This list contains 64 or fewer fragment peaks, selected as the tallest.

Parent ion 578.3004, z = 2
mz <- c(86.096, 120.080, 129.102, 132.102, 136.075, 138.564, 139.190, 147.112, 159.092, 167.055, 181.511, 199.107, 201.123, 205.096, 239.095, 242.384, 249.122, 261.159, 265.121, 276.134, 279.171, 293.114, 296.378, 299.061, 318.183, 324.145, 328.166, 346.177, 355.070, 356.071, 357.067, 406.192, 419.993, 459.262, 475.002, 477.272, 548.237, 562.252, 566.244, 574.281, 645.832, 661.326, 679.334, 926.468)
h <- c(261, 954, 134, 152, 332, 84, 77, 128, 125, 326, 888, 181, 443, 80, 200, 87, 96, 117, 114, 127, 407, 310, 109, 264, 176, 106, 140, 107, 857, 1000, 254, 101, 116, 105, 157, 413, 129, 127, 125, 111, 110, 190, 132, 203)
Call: YEISSVPTFL
Conf.: 99%
Mods: none
Chemical formula: C55H82N10O17
Calculated monoisotopic mass: 1154.5859 Da
Mass error: +0.3 ppm
Matched intensity: 37%
Cleavages seen: 5 of 9
Termini: one end was not made by the enzyme
Peaks accounted for: 132.102 [y1], 279.171 [y2], 477.272 [y4], 293.114 [b2], 406.192 [b3], 679.334 [b6], 261.159 [y2-H2O], 459.262 [y4-H2O], 562.252 [b5-H2O], 661.326 [b6-H2O], 265.121 [a2], 328.166 [PTF-H2O internal], 346.177 [PTF internal], 86.096 [immonium L/I], 120.080 [immonium F], 136.075 [immonium Y]

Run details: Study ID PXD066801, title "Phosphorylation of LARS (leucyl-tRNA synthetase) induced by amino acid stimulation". Sample organism: Homo sapiens. Sample details: strain: HEK293T; material: cells; genotype: overexpression of FLAG-tagged LARS; extract: anti-FLAG affinity purification, in-gel digest of LARS band. The peptides result from digestion with trypsin. Data acquired on Orbitrap Eclipse.